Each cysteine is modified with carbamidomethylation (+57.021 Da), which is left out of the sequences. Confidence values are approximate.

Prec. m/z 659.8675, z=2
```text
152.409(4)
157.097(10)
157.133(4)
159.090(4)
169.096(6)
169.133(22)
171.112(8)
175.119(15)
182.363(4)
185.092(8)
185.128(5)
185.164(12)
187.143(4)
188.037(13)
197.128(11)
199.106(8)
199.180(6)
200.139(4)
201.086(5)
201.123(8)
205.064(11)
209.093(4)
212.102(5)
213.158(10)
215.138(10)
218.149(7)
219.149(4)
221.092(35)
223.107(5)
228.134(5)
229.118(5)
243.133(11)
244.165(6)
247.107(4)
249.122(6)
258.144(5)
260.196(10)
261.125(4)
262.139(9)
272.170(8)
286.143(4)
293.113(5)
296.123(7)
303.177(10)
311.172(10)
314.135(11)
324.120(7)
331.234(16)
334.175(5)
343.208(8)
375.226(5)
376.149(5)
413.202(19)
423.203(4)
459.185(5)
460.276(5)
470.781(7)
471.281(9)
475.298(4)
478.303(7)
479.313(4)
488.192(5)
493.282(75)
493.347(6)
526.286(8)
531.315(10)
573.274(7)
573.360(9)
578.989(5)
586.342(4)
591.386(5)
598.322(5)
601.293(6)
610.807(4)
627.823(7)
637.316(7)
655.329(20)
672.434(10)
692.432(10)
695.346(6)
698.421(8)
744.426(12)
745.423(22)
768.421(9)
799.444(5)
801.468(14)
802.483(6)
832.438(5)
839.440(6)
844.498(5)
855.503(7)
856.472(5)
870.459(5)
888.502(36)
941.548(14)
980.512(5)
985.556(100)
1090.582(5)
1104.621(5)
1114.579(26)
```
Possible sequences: {"YGIPSEVIEIAK": 0.99}
Elemental formula: C61H99N13O19 | Calculated monoisotopic mass: 1317.7180 Da | Precursor error: +1.8 ppm | Intensity explained: 39% | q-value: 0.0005 | Protein match: Endonuclease MutS2 (mutS2, O67287) | Protein positions: 492-503 | Measured neutral mass: 1317.720 Da | Order not fixed by the main ion series: Y1-G2, A11-K12
Assignments: y2-H2O (200.139), y2-NH3 (201.123), y2 (218.149), b2 (221.092), int PSE-H2O (296.123), int PSE (314.135), y3 (331.234), b3 (334.175), int PSEV (413.202), y4 (460.276), y9^2 (493.282), int PSEVI (526.286), y5 (573.360), int PSEVIE (655.329), y6 (672.434), y7 (801.468), y8 (888.502), y9 (985.556)

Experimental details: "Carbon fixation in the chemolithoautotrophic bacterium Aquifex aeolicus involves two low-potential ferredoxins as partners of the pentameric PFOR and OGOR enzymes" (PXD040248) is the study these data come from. The sample derives from Aquifex aeolicus. The sample: strain: VF5; material: cells; medium: SME mineral medium with thiosulfate under H2/CO2; time: late exponential phase; extract: total protein extract (5% SDS), S-Trap digestion. The digesting enzyme was trypsin. Acquired on Q Exactive with HCD.